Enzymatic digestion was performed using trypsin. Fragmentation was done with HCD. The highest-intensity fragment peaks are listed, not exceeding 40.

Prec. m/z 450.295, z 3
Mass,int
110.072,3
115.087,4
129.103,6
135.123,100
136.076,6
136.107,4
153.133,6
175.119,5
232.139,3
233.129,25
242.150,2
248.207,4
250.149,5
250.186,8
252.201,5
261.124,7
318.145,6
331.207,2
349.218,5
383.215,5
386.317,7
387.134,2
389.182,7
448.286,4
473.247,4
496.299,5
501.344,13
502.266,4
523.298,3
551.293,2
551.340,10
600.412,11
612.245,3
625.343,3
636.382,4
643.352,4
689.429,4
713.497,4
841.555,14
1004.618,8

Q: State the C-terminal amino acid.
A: Lysine, K.

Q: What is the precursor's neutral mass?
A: 1347.863 Da. Working: subtract the proton mass 1.00728 from the m/z, then multiply by 3.

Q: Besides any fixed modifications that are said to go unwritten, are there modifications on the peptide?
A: Yes, the peptide carries a heavy SILAC label on K2, a heavy SILAC label on K10 and a heavy SILAC label on K12.

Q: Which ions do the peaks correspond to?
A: 135.123 y1-H2O, 841.555 y8, 501.344 y4, 600.412 y5, 551.340 y10 2+, 1004.618 y9, 389.182 internal PYGA, 386.317 y3, 153.133 y1, 136.076 imm(Y), 318.145 internal PYG, 252.201 y2, 349.218 internal VDK(+6.02), 248.207 b2, 502.266 internal PYGAL, 713.497 y6, 136.107 y1-NH3, 448.286 internal VDK(+6.02)V, 636.382 b6, 242.150 internal GAL

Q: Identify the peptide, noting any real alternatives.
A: LK(+6.02)PYGALVDK(+6.02)VK(+6.02), 99%

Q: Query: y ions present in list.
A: y1, y2, y3, y4, y5, y6, y8, y9 and y10.